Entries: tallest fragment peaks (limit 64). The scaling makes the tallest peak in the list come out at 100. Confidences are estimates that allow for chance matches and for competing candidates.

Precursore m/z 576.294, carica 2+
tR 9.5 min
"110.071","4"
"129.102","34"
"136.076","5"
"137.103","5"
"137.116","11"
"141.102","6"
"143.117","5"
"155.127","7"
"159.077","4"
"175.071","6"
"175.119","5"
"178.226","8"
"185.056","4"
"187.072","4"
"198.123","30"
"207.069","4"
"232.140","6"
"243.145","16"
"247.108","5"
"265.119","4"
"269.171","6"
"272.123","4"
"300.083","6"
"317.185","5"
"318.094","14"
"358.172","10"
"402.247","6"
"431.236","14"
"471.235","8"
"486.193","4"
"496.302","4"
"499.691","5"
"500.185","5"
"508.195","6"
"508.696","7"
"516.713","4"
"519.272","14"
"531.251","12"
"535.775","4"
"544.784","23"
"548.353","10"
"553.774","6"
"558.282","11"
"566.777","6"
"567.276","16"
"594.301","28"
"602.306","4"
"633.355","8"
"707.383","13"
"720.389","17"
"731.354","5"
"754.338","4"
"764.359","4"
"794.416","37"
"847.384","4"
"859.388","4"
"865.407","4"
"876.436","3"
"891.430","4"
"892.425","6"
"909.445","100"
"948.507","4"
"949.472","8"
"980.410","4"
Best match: (cam)-GKDSLYAQGR (80%); GK(cam)DSLYAQGR (5%)
Peaks accounted for for the first candidate: 909.445 (y8); 794.416 (y7); 594.301 (y5); 243.145 (b2); 431.236 (y4); 519.272 (y9^2); 707.383 (y6); 558.282 (b5); 358.172 (b3); 232.140 (y2); 175.119 (y1); 136.076 (immonium Y); 891.430 (y8-H2O)

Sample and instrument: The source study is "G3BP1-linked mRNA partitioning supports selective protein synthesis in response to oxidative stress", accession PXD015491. This one is from Homo sapiens. The sample: strain: PC-3; material: cells; extract: streptavidin pull-down of APEX-biotinylated proteins; silac mix: light empty-vector APEX control and heavy APEX-G3BP1. Digestion of the proteins employed trypsin. The measurements used Orbitrap Fusion Lumos as the mass spectrometer and HCD for fragmentation.